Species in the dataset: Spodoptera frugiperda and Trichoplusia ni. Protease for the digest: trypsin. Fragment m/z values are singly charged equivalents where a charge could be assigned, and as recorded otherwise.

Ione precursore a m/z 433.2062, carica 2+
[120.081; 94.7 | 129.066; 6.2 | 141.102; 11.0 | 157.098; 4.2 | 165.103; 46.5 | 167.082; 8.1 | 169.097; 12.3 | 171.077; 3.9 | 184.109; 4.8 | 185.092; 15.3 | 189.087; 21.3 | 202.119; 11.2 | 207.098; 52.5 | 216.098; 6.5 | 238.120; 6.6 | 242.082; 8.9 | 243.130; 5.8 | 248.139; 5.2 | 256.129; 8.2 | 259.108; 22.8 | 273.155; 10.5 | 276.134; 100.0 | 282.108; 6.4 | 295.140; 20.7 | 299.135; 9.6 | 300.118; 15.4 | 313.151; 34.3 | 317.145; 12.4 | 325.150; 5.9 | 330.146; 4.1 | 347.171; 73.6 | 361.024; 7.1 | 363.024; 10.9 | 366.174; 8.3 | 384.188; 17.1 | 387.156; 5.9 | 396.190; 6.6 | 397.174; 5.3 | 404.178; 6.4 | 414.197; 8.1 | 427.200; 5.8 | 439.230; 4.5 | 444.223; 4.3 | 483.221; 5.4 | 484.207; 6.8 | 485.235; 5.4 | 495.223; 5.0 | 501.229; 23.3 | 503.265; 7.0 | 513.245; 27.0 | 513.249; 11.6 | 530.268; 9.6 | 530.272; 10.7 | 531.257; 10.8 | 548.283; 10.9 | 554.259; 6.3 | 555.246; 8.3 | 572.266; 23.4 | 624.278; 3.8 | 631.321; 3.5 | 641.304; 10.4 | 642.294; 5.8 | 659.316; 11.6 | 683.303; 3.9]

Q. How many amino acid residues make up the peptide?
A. It has 8 residues.

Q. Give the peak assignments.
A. {"120.081": "immonium F", "141.102": "int AP-CO", "157.098": "int PS-CO", "167.082": "int PS-H2O", "169.097": "int AP", "185.092": "int PS", "189.087": "y2-H2O", "207.098": "y2", "216.098": "int SQ", "238.120": "int APS-H2O", "248.139": "a2", "256.129": "int APS", "259.108": "b2-NH3", "276.134": "b2", "295.140": "int PSQ-H2O", "313.151": "int PSQ", "317.145": "y3-H2O", "330.146": "b3-NH3", "347.171": "b3", "384.188": "int QAPS", "404.178": "y4-H2O", "414.197": "int PSQT", "427.200": "b4-NH3", "444.223": "b4", "501.229": "y5-H2O", "503.265": "a5", "513.245": "b5-H2O", "531.257": "b5", "572.266": "y6-H2O", "631.321": "a6", "641.304": "b6-H2O", "642.294": "b6-NH3", "659.316": "b6"}

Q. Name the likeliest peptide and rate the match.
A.
1. FQAPSQTS, fairly high

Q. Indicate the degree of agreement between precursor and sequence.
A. theoretical_mz=433.2061; error=+0.1 ppm.

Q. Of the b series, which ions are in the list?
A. b2, b3, b4, b5 and b6.